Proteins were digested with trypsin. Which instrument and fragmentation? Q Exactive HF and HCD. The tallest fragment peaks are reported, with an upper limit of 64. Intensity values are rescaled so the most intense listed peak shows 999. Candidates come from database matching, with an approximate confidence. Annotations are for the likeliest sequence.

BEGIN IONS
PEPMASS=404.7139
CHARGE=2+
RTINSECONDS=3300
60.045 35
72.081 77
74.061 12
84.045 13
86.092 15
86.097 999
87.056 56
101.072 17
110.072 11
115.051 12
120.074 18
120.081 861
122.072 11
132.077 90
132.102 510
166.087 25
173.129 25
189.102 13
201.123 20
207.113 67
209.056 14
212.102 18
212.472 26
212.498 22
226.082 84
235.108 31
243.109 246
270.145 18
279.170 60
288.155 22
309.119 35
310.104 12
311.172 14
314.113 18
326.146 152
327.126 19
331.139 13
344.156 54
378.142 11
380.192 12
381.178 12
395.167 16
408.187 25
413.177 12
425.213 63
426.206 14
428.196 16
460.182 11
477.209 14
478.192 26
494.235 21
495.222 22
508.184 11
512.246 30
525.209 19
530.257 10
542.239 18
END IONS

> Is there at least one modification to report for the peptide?
No, none.

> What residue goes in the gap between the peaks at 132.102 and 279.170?
Delta = 147.068; match: phenylalanine (F) (residue mass 147.068).

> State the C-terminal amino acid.
L/I = leucine or isoleucine.

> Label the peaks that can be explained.
imm. L/I 86.097
imm. F 120.081
y1 132.102
b2 243.109
b3-H2O 326.146
b2-NH3 226.082
imm. V 72.081
internal SF-CO 207.113
b4-H2O 425.213
y2 279.170
a1 87.056
b3 344.156
imm. S 60.045
internal SF 235.108
b5-H2O 512.246
internal TV-CO 173.129
internal TVS 288.155
internal TV 201.123
b3-NH3 327.126
internal TVS-H2O 270.145
imm. Q 101.072
imm. Q-NH3 84.045
imm. T 74.061
b5 530.257

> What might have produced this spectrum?
NQTVSFL
Confidence: 0.85
Other contenders: none in contention